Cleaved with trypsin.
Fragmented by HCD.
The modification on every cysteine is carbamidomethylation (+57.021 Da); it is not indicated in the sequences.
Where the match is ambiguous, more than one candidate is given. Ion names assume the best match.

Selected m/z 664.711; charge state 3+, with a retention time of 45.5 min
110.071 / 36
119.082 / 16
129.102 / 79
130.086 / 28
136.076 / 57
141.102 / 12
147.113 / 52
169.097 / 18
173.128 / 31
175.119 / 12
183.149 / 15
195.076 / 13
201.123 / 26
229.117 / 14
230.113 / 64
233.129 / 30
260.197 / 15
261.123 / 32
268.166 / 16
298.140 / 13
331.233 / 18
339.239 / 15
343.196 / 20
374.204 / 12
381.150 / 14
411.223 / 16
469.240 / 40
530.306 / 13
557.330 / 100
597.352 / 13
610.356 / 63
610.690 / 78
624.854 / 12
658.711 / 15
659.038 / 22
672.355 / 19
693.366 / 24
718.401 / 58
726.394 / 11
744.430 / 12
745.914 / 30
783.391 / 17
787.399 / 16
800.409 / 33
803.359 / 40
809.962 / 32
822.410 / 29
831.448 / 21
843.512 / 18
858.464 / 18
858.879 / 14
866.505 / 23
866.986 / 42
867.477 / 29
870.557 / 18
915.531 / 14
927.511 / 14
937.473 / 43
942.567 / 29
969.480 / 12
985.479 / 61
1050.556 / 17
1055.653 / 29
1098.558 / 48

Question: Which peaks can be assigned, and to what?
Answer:
147.113 → y(1) +K
260.197 → y(2) +L
331.233 → y(3) +A
557.330 → y(5) +PE
672.355 → y(6) +D
800.409 → y(7) +Q
937.473 → y(8) +H
469.240 → y(8) 2+
1050.556 → y(9) +I
624.854 → y(11) 2+ +VV
745.914 → y(13) 2+ +EI
809.962 → y(14) 2+ +K
866.505 → y(15) 2+ +L
610.356 → y(16) 3+ +P
261.123 → b(2) +YP
374.204 → b(3) +L
744.430 → b(6) +KEI
942.567 → b(8) +VV
1055.653 → b(9) +I
718.401 → b(12) 2+ +HQD
831.448 → b(14) 2+ +PE
129.102 → y(1)-H2O
130.086 → y(1)-NH3
783.391 → y(7)-NH3
233.129 → a(2)
658.711 → p-H2O 3+
659.038 → p-NH3 3+
298.140 → internal PEA
339.239 → internal PLK
381.150 → internal HQD
411.223 → internal PEAL
110.071 → imm. H
136.076 → imm. Y
610.690 → y(16) 3+ isotope

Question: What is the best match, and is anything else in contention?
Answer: YPLKEIVVIHQDPEALK
Assignment confidence: 0.99